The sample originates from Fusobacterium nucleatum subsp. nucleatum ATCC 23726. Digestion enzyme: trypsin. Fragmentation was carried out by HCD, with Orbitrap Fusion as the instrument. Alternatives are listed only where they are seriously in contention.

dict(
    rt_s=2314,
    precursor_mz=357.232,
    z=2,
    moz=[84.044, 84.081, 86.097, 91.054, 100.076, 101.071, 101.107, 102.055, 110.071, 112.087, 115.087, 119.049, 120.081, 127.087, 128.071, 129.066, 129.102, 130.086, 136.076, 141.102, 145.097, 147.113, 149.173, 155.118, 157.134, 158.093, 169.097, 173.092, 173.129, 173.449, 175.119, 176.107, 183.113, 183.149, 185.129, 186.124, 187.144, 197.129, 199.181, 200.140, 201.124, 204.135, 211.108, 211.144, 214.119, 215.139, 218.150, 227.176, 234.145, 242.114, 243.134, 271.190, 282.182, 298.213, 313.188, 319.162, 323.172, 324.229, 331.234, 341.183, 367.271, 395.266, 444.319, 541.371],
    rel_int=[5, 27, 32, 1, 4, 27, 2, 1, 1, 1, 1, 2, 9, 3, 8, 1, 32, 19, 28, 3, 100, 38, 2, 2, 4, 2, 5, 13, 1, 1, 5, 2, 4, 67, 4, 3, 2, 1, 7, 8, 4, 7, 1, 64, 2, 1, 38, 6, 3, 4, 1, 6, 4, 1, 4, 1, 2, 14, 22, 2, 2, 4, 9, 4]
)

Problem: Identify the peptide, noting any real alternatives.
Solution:
- TAPIIAK | almost certain

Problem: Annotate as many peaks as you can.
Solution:
147.113,y1
218.150,y2
331.234,y3
444.319,y4
541.371,y5
271.190,y5 2+
173.092,b2
129.102,y1-H2O
130.086,y1-NH3
200.140,y2-H2O
201.124,y2-NH3
145.097,a2
141.102,int. AP-CO
157.134,int. IA-CO
169.097,int. AP
183.149,int. PI-CO
185.129,int. IA
199.181,int. II-CO
211.144,int. PI
227.176,int. II
282.182,int. API
298.213,int. IIA
324.229,int. PII
395.266,int. APII
84.081,imm. K-NH3
86.097,imm. L/I
101.107,imm. K

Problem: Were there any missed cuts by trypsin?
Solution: No.

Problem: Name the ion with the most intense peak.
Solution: At m/z 145.097 the ion is a2, which denotes the first 2 residues (TA), charge 1+, minus CO.